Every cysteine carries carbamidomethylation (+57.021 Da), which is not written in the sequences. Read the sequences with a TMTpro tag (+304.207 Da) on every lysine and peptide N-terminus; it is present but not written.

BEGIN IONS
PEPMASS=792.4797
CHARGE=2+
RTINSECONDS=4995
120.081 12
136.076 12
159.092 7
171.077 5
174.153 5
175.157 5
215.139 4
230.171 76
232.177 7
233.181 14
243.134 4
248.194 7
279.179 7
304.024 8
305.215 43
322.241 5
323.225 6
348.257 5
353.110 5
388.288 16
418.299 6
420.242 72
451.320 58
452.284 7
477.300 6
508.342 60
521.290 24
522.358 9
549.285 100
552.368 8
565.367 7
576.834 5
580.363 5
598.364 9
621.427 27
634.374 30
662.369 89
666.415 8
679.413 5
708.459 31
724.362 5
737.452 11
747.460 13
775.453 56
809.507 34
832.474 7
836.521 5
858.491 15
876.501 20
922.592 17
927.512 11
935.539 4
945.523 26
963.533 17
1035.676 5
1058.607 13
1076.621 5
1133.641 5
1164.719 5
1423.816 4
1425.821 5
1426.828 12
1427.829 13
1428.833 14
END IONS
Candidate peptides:
* DELLTSLGK: 99%
Mods: only the fixed ones | Elemental formula: C58[13C]14H124N12[15N]4O22 | Precursor mass error: +1.3 ppm | Share of listed intensity explained: 68% | Cleavages seen: 8 of 8 | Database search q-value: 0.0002 | Neutral mass: 1582.945 Da | Residues the ladder does not order: none
Assigned peaks:
215.14: LT internal
243.13: EL internal
305.22: cleaved tag
420.24: b1
451.32: y1
508.34: y2
521.29: a2
549.29: b2
621.43: y3
634.37: a3
662.37: b3
708.46: y4
747.46: a4
775.45: b4
809.51: y5
858.49: b5-H2O
876.50: b5
922.59: y6
935.54: a6
945.52: b6-H2O
963.53: b6
1035.68: y7
1058.61: b7-H2O
1076.62: b7
1133.64: b8
1164.72: y8

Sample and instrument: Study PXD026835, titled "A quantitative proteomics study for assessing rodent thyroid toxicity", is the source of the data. The sample originates from Rattus norvegicus. Sample conditions: strain: Wistar (RjHan:WI), male; material: liver; fraction: 1. For digestion, trypsin was used. Fragmentation was carried out by HCD, with Q Exactive HF as the instrument.